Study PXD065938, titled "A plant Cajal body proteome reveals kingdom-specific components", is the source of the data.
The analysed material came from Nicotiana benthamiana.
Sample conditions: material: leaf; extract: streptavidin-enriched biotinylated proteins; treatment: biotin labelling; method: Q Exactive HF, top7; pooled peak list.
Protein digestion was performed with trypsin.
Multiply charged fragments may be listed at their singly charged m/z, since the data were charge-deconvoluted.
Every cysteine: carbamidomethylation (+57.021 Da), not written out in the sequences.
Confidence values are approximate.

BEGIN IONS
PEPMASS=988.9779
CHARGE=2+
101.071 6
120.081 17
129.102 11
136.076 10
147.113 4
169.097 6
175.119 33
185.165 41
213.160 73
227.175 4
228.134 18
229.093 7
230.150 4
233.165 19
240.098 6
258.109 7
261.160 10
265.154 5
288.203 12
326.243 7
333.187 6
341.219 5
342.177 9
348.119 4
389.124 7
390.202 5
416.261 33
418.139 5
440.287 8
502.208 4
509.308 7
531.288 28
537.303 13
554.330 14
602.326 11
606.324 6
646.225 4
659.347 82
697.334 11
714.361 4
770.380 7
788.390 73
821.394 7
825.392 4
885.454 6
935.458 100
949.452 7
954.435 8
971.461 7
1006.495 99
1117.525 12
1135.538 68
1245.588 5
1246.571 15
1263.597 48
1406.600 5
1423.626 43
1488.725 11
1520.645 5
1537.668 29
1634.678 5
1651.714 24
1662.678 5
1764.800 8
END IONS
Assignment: VLLNNCQEAFEGADQLR
Reliability: 99%
Calculated monoisotopic mass: 1975.9422 Da
Intensity explained: 88%
Bonds covered: 15 of 16
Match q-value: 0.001
Neutral mass: 1975.941 Da
Order taken from the database: V1-L2
Matched peaks: 101.071 is immonium Q, 120.081 is immonium F, 175.119 is y1, 185.165 is a2, 213.160 is b2, 227.175 is int LL, 228.134 is int LN, 229.093 is int NN, 240.098 is int QE-H2O, 258.109 is int QE, 288.203 is y2, 326.243 is b3, 341.219 is int LLN, 342.177 is int LNN, 389.124 is int NNC, 416.261 is y3, 418.139 is int CQE, 440.287 is b4, 502.208 is int LNNC, 531.288 is y4, 537.303 is b5-NH3, 554.330 is b5, 602.326 is y5, 659.347 is y6, 697.334 is b6-NH3, 714.361 is b6, 770.380 is y7-H2O, 788.390 is y7, 825.392 is b7-NH3, 935.458 is y8, 954.435 is b8-NH3, 971.461 is b8, 1006.495 is y9, 1117.525 is y10-H2O, 1135.538 is y10, 1245.588 is y11-H2O, 1246.571 is y11-NH3, 1263.597 is y11, 1406.600 is y12-NH3, 1423.626 is y12, 1520.645 is y13-NH3, 1537.668 is y13, 1634.678 is y14-NH3, 1651.714 is y14, 1764.800 is y15